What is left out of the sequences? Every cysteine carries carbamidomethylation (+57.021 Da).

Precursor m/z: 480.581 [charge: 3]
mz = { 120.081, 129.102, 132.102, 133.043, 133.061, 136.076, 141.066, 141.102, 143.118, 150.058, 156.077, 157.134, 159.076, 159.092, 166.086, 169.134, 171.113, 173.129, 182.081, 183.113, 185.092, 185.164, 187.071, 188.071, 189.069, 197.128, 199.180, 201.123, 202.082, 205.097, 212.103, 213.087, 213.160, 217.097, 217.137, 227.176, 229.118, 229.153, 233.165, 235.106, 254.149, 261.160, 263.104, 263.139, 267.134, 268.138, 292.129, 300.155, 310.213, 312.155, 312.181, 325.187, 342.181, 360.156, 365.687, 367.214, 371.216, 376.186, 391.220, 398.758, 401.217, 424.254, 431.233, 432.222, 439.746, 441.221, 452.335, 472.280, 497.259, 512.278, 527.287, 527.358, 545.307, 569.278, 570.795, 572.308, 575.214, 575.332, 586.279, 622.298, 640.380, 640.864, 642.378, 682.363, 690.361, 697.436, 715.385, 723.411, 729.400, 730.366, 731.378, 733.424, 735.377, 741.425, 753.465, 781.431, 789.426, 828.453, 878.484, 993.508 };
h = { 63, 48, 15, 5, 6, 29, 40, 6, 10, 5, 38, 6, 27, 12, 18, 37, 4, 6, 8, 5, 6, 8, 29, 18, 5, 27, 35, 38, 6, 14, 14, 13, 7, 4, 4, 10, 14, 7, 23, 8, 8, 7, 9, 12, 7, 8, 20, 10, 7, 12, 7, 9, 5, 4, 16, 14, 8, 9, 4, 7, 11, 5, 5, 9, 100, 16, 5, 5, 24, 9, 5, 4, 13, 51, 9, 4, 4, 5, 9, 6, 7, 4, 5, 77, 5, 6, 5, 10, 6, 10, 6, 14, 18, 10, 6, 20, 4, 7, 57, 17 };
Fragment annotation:
* 120.081 = imm F
* 156.077 = y1
* 159.076 = a2
* 187.071 = b2
* 300.155 = b3
* 310.213 = int PVI
* 312.155 = int DPV
* 312.181 = y2
* 360.156 = int FDP
* 376.186 = int DLF
* 391.220 = y6^2
* 431.233 = y7-17^2
* 439.746 = y7^2
* 441.221 = y3
* 497.259 = y8^2
* 569.278 = y4
* 570.795 = y9^2
* 682.363 = y5
* 723.411 = int PVIQER
* 781.431 = y6
* 878.484 = y7
* 993.508 = y8
Interpretation: ADLFDPVIQERH, secure
Modifications: none
Chemical formula: C64H98N18O20
Intensity explained: 41%
Bonds covered: 10 of 11
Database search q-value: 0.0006
Protein match: Creatine kinase U-type, mitochondrial (CKMT1A, P12532)
Protein positions: 119-130
Protein's organism: Homo sapiens
Neutral mass: 1438.721 Da
Termini: one end was not made by the enzyme

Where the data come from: Origin (species): Homo sapiens. The study asks whether arginines in the RG-rich regions of the human RNA-binding protein PRRC2B are methylated. HA-tagged PRRC2B was immunoprecipitated from transfected HEK 293T cells, digested with chymotrypsin and analysed by LC-MS/MS to map methylated arginines. Sample conditions: strain: HEK 293T; extract: chymotrypsin digest. The sample was digested using chymotrypsin. Instrument: Q Exactive, HCD.